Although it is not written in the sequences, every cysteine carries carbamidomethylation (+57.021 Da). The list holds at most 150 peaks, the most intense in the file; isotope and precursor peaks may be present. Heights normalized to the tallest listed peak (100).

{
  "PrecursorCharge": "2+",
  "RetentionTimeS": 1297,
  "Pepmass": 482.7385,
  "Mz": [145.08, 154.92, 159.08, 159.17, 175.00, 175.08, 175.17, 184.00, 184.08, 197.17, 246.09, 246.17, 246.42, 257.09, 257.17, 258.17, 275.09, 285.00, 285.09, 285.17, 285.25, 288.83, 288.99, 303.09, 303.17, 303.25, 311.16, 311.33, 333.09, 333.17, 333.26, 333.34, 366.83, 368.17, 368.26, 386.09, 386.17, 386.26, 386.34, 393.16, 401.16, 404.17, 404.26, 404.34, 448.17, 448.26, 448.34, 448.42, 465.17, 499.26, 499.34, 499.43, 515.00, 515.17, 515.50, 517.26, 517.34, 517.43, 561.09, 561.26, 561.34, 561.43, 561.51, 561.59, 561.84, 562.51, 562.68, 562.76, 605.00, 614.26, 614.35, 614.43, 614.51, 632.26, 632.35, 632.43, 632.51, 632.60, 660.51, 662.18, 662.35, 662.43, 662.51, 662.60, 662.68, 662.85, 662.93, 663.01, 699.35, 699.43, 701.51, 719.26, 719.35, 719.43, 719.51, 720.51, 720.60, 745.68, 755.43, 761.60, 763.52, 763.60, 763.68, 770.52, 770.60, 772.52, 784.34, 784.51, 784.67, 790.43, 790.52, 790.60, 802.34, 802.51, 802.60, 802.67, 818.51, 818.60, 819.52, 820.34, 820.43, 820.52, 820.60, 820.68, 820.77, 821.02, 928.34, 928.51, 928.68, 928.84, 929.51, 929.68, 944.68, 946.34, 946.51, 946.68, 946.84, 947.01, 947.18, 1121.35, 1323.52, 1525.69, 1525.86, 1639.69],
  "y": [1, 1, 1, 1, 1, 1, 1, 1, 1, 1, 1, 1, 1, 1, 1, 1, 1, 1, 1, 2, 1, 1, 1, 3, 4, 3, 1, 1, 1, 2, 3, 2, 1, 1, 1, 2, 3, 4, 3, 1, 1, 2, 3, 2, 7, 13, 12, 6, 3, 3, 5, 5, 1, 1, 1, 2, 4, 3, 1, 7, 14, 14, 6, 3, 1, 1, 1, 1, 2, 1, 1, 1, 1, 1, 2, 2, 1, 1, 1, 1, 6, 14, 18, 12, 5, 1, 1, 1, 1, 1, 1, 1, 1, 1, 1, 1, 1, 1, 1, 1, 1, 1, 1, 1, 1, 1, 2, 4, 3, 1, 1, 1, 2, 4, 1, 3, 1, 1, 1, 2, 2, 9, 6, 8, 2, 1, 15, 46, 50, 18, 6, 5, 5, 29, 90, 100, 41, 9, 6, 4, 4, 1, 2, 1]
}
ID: GSGTTLDSAR
Estimated confidence: very likely
Modifications: none; Molecular formula: C37H65N13O17; Monoisotopic mass: 963.4621 Da; Precursor mass error: +0.3 ppm; Intensity explained: 12%; From protein: L-lactate dehydrogenase (ldh, P62054); Observed mass: 963.462 Da; Cleavage: one end was not made by the enzyme; Residues whose order the peaks leave open: G1-S2, G3-T4, S8-R10
Peak labels:
  333.26 y3
  448.26 y4
  561.34 y5
  662.51 y6
  820.52 y8
  303.17 b4
  404.26 b5
  517.34 b6
  632.35 b7
  802.51 y8-H2O
  386.26 b5-H2O
  499.34 b6-H2O

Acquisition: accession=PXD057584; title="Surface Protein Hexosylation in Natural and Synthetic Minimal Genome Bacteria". The study's record names Mycoplasmoides genitalium G37 and Mycoplasma mycoides subsp. capri str. GM12. Sample conditions: strain: JCVI-Syn3A; material: membrane-enriched cell fraction; genotype: synthetic minimal genome; medium: SP4 medium with 3 mg/mL maltose; time: stationary phase; extract: trypsin/Lys-C digest, C18 cleanup. The peptides result from digestion with trypsin. For these measurements the instrument was LTQ Orbitrap Velos Pro. Fragments were measured at unit resolution, so match them within 0.5 m/z.